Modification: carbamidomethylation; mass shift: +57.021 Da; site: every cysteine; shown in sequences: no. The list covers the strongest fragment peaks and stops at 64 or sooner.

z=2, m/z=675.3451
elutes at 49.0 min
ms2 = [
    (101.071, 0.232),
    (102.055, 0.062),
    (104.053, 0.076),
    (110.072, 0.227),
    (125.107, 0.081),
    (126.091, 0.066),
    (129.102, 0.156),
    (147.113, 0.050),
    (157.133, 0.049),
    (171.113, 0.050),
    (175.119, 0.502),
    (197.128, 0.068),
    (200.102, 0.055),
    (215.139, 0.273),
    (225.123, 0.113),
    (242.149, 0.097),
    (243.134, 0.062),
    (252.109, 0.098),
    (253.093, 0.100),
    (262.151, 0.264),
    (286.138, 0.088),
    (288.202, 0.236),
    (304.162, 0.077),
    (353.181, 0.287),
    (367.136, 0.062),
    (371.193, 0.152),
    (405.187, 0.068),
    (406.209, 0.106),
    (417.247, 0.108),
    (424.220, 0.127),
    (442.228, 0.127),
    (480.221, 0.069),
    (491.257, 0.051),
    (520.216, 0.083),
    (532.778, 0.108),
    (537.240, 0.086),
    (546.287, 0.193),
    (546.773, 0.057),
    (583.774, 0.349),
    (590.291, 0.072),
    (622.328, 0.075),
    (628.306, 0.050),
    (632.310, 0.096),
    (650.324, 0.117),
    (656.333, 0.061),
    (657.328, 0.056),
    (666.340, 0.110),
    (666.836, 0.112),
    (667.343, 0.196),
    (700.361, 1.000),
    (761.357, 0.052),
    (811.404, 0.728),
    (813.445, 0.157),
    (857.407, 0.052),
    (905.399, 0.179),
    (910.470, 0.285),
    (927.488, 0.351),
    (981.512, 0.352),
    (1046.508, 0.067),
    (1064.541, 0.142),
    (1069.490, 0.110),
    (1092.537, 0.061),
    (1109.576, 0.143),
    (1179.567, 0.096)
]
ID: [Acetyl]-KDHNIPGELER [fairly high]
Formula: C57H92N18O20
Monoisotopic mass: 1348.6735 Da
Explained intensity: 51%
Backbone bonds with an ion: 9 of 10
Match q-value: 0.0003
Species: Mus musculus
Neutral mass: 1348.676 Da
Assigned peaks: 102.055 [immonium E], 110.072 [immonium H], 171.113 [b1], 175.119 [y1], 215.139 [internal-EL-28], 225.123 [internal-EL-18], 243.134 [internal-EL], 252.109 [internal-HN], 253.093 [internal-DH], 286.138 [b2], 304.162 [y2], 367.136 [internal-DHN], 405.187 [b3-18], 417.247 [y3], 480.221 [internal-DHNI], 520.216 [b4-17], 532.778 [y9^2+], 537.240 [b4], 546.287 [y4], 590.291 [y10^2+], 622.328 [a5], 632.310 [b5-18], 650.324 [b5], 666.340 [precursor-18^2+], 666.836 [precursor-17^2+], 700.361 [y6], 813.445 [y7], 910.470 [y8-17], 927.488 [y8], 1064.541 [y9], 1179.567 [y10]

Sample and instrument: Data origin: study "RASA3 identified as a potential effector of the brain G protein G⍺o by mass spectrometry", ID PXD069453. The sample derives from Mus musculus. Conditions of this sample: material: whole brain lysate immunoprecipitate; treatment: control IgG IP; extract: gel plug in-gel tryptic digest. Protein digestion was performed with trypsin. The experiment used Q Exactive Plus as its mass spectrometer.